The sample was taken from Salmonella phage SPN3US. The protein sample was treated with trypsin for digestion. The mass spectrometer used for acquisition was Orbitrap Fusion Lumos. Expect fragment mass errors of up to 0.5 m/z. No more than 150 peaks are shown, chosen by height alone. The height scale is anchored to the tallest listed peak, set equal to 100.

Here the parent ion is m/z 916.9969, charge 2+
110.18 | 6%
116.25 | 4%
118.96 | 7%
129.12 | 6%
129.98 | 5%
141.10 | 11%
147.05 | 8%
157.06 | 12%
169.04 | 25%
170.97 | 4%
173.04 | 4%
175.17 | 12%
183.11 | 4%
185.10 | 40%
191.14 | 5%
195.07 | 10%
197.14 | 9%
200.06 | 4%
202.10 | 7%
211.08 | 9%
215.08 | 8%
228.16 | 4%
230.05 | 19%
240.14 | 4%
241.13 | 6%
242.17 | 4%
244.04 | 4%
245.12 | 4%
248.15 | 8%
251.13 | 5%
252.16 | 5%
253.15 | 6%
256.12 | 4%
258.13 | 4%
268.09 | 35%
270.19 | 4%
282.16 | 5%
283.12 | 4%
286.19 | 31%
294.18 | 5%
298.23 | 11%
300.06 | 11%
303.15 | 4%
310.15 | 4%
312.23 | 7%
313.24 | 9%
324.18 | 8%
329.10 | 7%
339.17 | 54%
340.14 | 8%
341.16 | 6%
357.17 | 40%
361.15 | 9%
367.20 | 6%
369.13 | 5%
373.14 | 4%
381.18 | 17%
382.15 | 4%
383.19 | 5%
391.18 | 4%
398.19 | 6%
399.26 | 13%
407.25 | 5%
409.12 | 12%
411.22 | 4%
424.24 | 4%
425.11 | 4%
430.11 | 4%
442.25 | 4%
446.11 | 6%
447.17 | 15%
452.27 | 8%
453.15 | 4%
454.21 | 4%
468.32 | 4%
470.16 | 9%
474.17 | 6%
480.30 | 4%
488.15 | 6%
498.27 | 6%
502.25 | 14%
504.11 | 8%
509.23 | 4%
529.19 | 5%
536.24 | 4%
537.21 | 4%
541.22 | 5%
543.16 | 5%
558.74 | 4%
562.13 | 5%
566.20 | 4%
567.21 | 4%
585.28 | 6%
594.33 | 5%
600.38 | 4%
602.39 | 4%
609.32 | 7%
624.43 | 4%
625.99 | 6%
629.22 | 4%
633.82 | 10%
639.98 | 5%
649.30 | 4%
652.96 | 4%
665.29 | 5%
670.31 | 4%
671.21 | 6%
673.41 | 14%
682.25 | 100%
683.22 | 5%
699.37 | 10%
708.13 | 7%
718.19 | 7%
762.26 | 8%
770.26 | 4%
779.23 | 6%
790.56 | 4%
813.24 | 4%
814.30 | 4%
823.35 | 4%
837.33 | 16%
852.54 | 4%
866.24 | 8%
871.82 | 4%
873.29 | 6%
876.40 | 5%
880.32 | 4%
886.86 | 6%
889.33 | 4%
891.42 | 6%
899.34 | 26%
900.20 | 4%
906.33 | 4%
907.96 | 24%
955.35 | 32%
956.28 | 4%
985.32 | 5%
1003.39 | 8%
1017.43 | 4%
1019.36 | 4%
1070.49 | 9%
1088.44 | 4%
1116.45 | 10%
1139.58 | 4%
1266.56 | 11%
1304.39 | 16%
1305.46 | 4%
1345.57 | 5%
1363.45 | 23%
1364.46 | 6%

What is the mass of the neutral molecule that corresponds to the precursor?
M = (m/z − 1.00728) × 2 = 1831.979 Da.

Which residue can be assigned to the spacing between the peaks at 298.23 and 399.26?
With a residue mass of 101.05, threonine (T) matches the gap of 101.03.

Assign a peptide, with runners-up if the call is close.
IAITAPPVDGQANSHLTK - high

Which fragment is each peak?
147.05 = y1 | 157.06 = a2 | 185.10 = b2 | 230.05 = y2-H2O | 248.15 = y2 | 270.19 = a3 | 298.23 = b3 | 361.15 = y3 | 381.18 = b4-H2O | 382.15 = b4-H2O iso1 | 399.26 = b4 | 442.25 = a5 | 452.27 = b5-H2O | 470.16 = b5 | 498.27 = y4 | 633.82 = y12²⁺ | 673.41 = y13-H2O²⁺ | 682.25 = y13²⁺ | 699.37 = y6 | 770.26 = y7 | 907.96 = prec-H2O²⁺ | 955.35 = y9 | 956.28 = y9 iso1 | 1070.49 = y10 | 1116.45 = b12-H2O | 1266.56 = y12 | 1363.45 = y13 | 1364.46 = y13 iso1

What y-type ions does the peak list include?
y1, y2, y3, y4, y6, y7, y9, y10, y12 and y13.

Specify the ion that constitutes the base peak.
Ion: y13²⁺. m/z: 682.25. Corresponds to the last 13 residues (PPVDGQANSHLTK), charge 2+.

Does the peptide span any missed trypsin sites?
None were missed.

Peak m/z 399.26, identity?
m/z 399.26 is identified as b4, representing the first 4 residues (IAIT), charge 1+.